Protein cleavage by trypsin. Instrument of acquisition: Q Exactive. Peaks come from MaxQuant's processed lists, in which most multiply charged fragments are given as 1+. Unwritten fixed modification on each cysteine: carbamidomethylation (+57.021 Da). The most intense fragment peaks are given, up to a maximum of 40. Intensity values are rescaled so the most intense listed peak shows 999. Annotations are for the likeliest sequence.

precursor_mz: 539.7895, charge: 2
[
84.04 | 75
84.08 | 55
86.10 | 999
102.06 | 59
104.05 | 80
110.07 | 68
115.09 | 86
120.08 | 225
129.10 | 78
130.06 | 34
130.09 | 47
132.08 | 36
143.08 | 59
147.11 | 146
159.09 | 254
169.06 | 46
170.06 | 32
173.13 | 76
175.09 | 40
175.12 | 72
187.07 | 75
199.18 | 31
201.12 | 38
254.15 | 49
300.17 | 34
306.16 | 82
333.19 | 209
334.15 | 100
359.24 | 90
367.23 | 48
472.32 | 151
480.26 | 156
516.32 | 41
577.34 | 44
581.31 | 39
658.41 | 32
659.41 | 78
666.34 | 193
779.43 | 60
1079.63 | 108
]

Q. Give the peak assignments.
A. imm E-H2O 84.04, imm K-NH3 84.08, imm L/I 86.10, a1 102.06, imm F 120.08, y1-H2O 129.10, y1-NH3 130.09, y1 147.11, imm W 159.09, b2-H2O 169.06, b2 187.07, int. LW 300.17, int. WF-CO 306.16, y2 333.19, int. WF 334.15, y3 480.26, b5-H2O 581.31, y4 666.34, y5 779.43

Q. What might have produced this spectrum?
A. EGLLWFWK (near certain)

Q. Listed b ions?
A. b2.

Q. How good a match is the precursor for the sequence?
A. The deviation from the calculated m/z of 539.7897 is -0.3 ppm.

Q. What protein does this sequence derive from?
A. DNA excision repair protein ERCC-6-like (NEMVEDRAFT_v1g110916, A7SAF5), residues 93 to 100 (not unique: other genes encoding it, 1).